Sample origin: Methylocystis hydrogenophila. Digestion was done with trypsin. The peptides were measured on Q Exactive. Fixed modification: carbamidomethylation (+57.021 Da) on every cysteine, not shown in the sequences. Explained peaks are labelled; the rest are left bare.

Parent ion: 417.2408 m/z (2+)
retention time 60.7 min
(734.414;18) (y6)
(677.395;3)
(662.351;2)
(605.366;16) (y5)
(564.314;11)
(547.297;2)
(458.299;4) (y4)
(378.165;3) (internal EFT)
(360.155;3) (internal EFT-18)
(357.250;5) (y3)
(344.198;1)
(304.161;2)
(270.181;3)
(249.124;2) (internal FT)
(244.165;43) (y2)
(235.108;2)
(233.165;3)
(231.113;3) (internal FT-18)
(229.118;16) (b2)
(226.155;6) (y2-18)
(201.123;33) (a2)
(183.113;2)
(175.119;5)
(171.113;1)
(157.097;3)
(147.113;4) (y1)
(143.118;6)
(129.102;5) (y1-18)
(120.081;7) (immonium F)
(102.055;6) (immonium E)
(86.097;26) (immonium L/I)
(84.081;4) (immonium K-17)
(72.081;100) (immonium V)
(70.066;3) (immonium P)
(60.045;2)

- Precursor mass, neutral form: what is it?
  Mass (neutral) 832.467 Da, computed as (m/z − 1.00728) × 2.

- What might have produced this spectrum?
  #1 VEFTLPK, probability 0.99

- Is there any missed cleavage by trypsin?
  Zero missed sites.